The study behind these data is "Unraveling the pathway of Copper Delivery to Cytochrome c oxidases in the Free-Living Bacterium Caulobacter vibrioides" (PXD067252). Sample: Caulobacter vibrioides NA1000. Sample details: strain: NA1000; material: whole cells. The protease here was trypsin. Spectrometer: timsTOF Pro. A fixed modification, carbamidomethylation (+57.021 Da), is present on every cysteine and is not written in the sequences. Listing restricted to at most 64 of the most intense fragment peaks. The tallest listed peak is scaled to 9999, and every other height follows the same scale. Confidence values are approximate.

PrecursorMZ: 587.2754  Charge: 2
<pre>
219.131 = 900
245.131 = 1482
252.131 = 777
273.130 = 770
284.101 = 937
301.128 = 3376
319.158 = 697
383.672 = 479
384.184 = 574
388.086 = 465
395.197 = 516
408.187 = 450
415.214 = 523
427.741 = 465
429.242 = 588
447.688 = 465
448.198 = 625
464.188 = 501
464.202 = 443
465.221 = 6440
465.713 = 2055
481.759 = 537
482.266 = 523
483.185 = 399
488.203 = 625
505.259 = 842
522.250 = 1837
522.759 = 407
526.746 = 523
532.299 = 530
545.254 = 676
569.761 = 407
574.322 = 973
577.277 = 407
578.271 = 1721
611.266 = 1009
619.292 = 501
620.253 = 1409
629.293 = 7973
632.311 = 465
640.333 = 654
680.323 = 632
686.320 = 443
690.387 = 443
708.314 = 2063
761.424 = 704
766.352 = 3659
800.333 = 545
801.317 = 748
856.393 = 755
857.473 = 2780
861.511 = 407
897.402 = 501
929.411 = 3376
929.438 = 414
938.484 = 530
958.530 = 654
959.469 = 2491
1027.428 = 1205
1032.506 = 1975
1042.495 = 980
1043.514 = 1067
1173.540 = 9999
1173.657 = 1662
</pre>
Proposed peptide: MLYHYFGDK (0.99)
PTMs: none | Chemical formula: C56H76N12O14S | Share of listed intensity explained: 45% | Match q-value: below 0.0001 | Protein: TetR-family transcriptional regulator (CCNA_02691, A0A0H3CAH4) | Taxon: Caulobacter vibrioides | Neutral mass: 1172.536 Da | Residues whose order the peaks leave open: G7-D8
Labelled peaks:
319.158: y(3)
629.293: y(5)
766.352: y(6)
383.672: y(6)^2
929.411: y(7)
1042.495: y(8)
245.131: b(2)
408.187: b(3)
545.254: b(4)
273.130: b(4)^2
708.314: b(5)
1027.428: b(8)
680.323: a(5)
578.271: prec-H2O^2
1173.540: prec
448.198: int(HYF)
464.188: int(YHY)
483.185: int(YFGD)
577.277: int(LYHY)